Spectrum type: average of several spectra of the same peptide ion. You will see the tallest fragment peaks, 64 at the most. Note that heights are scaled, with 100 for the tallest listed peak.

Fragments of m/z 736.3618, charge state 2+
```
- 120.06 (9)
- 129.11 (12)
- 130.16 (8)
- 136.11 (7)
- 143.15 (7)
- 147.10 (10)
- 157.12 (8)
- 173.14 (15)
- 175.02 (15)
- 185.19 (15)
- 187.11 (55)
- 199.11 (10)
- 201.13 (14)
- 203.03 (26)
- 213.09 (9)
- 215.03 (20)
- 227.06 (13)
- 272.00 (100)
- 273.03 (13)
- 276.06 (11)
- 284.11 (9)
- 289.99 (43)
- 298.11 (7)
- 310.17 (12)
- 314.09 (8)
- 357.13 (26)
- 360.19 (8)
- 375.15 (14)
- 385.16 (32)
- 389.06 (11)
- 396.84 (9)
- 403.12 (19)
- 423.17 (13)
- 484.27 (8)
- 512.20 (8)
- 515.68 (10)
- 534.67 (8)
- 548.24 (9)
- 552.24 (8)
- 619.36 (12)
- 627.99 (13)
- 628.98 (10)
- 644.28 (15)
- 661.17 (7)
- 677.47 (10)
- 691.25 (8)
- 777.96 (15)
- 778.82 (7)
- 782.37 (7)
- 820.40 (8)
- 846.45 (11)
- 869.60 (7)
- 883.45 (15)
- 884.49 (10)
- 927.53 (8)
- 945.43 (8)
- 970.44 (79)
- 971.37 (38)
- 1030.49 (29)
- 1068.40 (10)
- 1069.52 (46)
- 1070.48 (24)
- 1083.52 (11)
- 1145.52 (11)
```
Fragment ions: {"y1 +K": 147.10, "y2 +Y": 310.17, "y3 +L": 423.17, "y4 +E": 552.24, "y6 +TE": 782.37, "y7 +T": 883.45, "y8 +S": 970.44, "y9 +V": 1069.52, "b2 +SD": 203.03, "b3 +S": 289.99, "b4 +L": 403.12, "y1-18": 129.11, "b3-18": 272.00, "b4-18": 385.16, "b5-18": 484.27, "a2": 175.02, "a4": 375.15, "Imm-Y": 136.11, "y7 M+1": 884.49, "y8 M+1": 971.37, "y9 M+1": 1070.48}
Putative peptide: SDSLVSTTEELYK (prob. 99%)
Molecular formula: C63H102N14O26
Cleavages seen: 10 of 12
Residues the ladder does not order: S1-D2, T8-E9

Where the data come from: The sample was obtained from Zea mays. For these spectra the fragmentation method was HCD. Expect fragment mass errors of up to 0.5 m/z.